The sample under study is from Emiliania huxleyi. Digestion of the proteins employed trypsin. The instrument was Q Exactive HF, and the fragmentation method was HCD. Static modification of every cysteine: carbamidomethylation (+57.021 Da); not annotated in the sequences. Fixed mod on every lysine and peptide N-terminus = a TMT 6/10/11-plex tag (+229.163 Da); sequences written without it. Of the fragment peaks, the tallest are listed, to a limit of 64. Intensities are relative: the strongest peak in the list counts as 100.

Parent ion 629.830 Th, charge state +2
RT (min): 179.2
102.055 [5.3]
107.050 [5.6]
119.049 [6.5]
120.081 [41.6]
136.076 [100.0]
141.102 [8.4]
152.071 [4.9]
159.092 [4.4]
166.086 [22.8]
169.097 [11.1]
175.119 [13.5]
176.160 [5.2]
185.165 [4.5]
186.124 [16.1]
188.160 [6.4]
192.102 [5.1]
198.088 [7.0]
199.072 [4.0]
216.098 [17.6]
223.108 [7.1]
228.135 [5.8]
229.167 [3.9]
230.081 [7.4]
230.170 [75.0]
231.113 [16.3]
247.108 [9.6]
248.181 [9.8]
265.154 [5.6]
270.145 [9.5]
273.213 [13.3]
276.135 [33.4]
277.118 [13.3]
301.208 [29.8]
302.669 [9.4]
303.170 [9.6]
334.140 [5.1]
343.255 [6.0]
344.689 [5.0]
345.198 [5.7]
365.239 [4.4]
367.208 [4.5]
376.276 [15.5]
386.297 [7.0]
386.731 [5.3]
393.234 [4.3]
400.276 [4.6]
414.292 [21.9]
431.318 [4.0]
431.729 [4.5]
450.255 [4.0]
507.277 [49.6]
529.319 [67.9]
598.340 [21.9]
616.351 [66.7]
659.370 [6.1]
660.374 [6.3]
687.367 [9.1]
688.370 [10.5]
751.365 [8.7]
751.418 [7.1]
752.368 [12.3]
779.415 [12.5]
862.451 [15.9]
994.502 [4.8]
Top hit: AIDSYTNVF
Estimated probability: 99%
Also possible: n/a
Mods: only the fixed ones | Monoisotopic mass: 1257.6444 Da | Matched intensity: 57% | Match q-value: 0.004 | Precursor neutral mass: 1257.645 Da
Fragment ions: y1 at 166.086; y2 at 265.154; b1 at 301.208; b2 at 414.292; b3 at 529.319; b4 at 616.351; b5 at 779.415; b7 at 994.502; b4-H2O at 598.340; b6-H2O at 862.451; a1 at 273.213; a2 at 386.297; a5 at 751.418; TN-H2O internal at 198.088; TN internal at 216.098; immonium F at 120.081; immonium Y at 136.076; intact tag at 230.170